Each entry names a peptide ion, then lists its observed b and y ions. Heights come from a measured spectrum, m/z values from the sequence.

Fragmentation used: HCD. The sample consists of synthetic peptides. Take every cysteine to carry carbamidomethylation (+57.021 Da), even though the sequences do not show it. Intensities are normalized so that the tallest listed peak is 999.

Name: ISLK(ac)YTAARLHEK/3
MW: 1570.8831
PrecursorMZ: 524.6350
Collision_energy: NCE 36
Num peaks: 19
147.113 220 y_1
201.123 380 b_2
207.111 30 y_3 2+
276.155 190 y_2
412.741 30 y_7 2+
413.214 120 y_3
463.264 210 y_8 2+
526.298 30 y_4
544.796 569 y_9 2+
629.849 959 y_10 2+
682.399 90 y_5
686.391 440 y_11 2+
729.907 999 y_12 2+
753.437 170 y_6
824.474 340 y_7
925.521 809 y_8
1046.599 80 b_9
1088.585 979 y_9
1258.690 210 y_10

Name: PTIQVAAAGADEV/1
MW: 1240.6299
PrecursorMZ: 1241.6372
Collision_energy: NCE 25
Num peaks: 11
440.250 709 b_4
539.319 699 b_5
610.356 799 b_6
681.393 839 b_7
703.326 150 y_8
752.430 999 b_8
809.452 420 b_9
880.489 529 b_10
930.453 130 y_10
995.516 430 b_11
1124.558 539 b_12

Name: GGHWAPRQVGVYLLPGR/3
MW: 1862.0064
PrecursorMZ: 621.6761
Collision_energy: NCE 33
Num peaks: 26
175.119 60 y_1
252.109 390 b_3
329.193 180 y_3
381.693 20 b_7 2+
438.188 80 b_4
442.277 110 y_4
445.723 30 b_8 2+
495.257 30 b_9 2+
509.226 70 b_5
523.768 90 b_10 2+
555.361 120 y_5
573.302 80 b_11 2+
629.375 20 y_11 2+
654.833 50 b_12 2+
677.901 360 y_12 2+
711.375 30 b_13 2+
713.420 749 y_13 2+
718.425 160 y_6
806.460 999 y_14 2+
817.493 30 y_7
874.515 100 y_8
874.989 10 y_15 2+
973.583 30 y_9
1046.528 30 b_10
1101.641 30 y_10
1145.596 30 b_11

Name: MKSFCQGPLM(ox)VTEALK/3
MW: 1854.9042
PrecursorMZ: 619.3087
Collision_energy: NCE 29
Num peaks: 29
147.113 400 y_1
260.143 190 b_2
260.197 200 y_2
331.234 170 y_3
347.175 30 b_3
404.218 100 y_7 2+
420.181 140 b_7 2+
460.277 150 y_4
468.707 50 b_8 2+
494.243 50 b_4
509.286 599 y_9 2+
525.249 50 b_9 2+
537.797 300 y_10 2+
561.324 709 y_5
598.767 80 b_10 2+
601.826 40 y_11 2+
654.274 70 b_5
660.393 999 y_6
681.841 130 y_12 2+
782.332 150 b_6
807.428 999 y_7
839.354 509 b_7
855.407 40 b_15 2+
862.939 140 y_15 2+
920.512 260 y_8
1017.565 300 y_9
1049.491 210 b_9
1074.586 260 y_10
1196.526 30 b_10

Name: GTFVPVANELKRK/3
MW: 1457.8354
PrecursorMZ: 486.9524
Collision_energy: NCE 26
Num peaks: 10
147.113 10 y_1
159.076 40 b_2
306.145 60 b_3
405.213 40 b_4
429.761 20 y_7 2+
479.296 20 y_8 2+
527.822 999 y_9 2+
577.356 150 y_10 2+
650.890 180 y_11 2+
858.516 20 y_7

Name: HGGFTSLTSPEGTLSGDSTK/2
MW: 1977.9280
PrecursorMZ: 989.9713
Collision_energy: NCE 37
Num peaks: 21
147.113 270 y_1
195.088 999 b_2
248.160 330 y_2
252.109 410 b_3
335.193 440 y_3
399.178 340 b_4
450.219 160 y_4
500.225 140 b_5
507.241 430 y_5
587.257 120 b_6
594.273 539 y_6
700.341 170 b_7
707.357 260 y_7
801.389 90 b_8
808.405 140 y_8
865.426 350 y_9
888.421 240 b_9
1091.521 490 y_11
1178.554 210 y_12
1272.585 90 b_13
1279.601 160 y_13

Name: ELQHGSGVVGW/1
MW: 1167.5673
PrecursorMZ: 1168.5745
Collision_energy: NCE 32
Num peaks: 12
361.187 60 y_3
371.193 120 b_3
508.251 320 b_4
565.273 270 b_5
652.305 270 b_6
661.330 50 y_7
709.326 519 b_7
798.389 609 y_8
808.395 999 b_8
907.463 729 b_9
926.448 50 y_9
964.485 210 b_10

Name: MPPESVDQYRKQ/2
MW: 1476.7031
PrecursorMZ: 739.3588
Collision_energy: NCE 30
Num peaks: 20
147.076 60 y_1
229.101 140 b_2
275.171 20 y_2
326.153 40 b_3
431.272 20 y_3
455.196 20 b_4
512.265 10 y_8 2+
576.786 20 y_9 2+
594.336 30 y_4
625.312 260 y_10 2+
666.324 30 b_11 2+
673.839 999 y_11 2+
722.394 120 y_5
756.323 30 b_7
837.421 80 y_6
936.490 30 y_7
1023.522 100 y_8
1152.564 50 y_9
1249.617 490 y_10
1346.670 30 y_11